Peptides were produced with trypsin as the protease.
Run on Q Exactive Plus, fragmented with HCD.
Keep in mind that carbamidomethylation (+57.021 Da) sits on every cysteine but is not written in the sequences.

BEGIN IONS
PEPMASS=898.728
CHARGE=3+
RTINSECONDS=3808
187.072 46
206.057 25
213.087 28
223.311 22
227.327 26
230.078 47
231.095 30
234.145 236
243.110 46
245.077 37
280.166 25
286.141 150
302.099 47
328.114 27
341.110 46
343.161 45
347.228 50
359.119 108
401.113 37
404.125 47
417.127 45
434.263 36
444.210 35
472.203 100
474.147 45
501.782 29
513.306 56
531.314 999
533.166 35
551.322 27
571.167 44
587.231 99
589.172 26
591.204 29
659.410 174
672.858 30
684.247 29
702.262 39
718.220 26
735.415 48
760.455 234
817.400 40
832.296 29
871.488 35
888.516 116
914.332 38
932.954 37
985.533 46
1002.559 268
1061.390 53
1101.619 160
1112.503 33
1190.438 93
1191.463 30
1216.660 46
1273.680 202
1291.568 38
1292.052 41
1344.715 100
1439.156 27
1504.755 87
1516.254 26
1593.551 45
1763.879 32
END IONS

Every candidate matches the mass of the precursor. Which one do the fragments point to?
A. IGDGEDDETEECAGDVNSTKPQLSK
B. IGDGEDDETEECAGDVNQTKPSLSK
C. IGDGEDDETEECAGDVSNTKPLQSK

B - IGDGEDDETEECAGDVNQTKPSLSK. How many b and y ions match? 21 for A, 25 for B and 19 for C.

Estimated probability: 0.99
Peak labels: 187.072 internal-GE, 230.078 internal-GDG, 234.145 y2, 243.110 internal-NQ, 245.077 internal-ED, 286.141 b3, 302.099 internal-DGE, 343.161 b4, 347.228 y3, 359.119 internal-GDGE, 404.125 internal-CAGD, 417.127 internal-DGED, 434.263 y4, 444.210 a5, 472.203 b5, 501.782 y9 2+, 513.306 y5-H2O, 531.314 y5, 551.322 y10 2+, 587.231 b6, 659.410 y6, 672.858 y13 2+, 684.247 b7-H2O, 702.262 b7, 760.455 y7, 817.400 y15 2+, 871.488 y8-NH3, 888.516 y8, 914.332 b9-H2O, 985.533 y9-NH3, 1002.559 y9, 1061.390 b10, 1101.619 y10, 1190.438 b11, 1216.660 y11, 1273.680 y12, 1344.715 y13, 1504.755 y14, 1593.551 b15